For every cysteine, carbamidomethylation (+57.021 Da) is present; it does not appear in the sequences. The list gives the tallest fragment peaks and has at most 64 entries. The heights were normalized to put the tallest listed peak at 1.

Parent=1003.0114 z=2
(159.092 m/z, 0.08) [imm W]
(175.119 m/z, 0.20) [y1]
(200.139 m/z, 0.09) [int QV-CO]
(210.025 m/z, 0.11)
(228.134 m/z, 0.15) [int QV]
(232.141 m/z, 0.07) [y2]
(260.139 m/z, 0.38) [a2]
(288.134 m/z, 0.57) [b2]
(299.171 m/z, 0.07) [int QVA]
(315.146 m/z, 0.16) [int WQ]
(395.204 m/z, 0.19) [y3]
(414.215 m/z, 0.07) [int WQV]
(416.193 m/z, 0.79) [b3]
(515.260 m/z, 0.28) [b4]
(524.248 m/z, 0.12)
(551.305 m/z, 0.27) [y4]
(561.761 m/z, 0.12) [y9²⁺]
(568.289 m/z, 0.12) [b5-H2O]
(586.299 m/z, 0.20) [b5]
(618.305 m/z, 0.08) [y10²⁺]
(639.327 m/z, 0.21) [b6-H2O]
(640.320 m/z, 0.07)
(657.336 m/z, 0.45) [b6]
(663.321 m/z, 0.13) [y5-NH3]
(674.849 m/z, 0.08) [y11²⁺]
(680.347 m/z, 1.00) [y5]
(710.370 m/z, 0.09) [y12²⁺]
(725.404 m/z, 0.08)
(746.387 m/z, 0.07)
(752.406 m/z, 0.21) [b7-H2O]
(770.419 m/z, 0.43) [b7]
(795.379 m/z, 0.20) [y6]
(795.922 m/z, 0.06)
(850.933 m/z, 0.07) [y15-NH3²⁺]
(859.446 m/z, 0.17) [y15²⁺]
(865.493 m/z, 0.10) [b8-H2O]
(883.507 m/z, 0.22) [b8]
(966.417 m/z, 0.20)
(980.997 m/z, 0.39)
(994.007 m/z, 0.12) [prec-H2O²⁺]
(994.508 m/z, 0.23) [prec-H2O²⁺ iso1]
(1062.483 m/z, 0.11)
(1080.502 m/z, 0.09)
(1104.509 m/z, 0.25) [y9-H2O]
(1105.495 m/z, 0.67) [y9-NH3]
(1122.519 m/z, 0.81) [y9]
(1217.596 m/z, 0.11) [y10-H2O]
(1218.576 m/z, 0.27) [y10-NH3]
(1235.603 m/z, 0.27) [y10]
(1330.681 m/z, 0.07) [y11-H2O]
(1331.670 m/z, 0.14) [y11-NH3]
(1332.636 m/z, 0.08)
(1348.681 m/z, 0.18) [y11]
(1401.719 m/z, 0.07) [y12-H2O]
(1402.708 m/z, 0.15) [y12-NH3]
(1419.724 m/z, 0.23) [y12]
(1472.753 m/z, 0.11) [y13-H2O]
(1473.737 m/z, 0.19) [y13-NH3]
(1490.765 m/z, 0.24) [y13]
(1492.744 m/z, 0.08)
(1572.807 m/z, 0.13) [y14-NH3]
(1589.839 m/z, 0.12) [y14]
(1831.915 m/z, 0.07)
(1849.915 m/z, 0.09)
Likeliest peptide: TWQVAALLPTEDERYGR (confidence 99%)
Modifications: none
Mass error: +0.9 ppm
Protein match: DNA photolyase, putative (LtaPh_0903600, A0A640K9A1)
Organism: Leishmania tarentolae
Precursor neutral mass: 2004.008 Da
Residues whose order the peaks leave open: T1-W2, P9-E11

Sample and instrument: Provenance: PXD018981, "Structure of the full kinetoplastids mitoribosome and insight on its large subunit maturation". The study's record names Leishmania tarentolae and Trypanosoma cruzi cruzi. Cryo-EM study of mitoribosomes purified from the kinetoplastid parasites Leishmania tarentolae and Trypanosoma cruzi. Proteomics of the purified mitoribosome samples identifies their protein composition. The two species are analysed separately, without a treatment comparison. For digestion, trypsin was used. The fragmentation method was HCD, and the measurements were made on Q Exactive.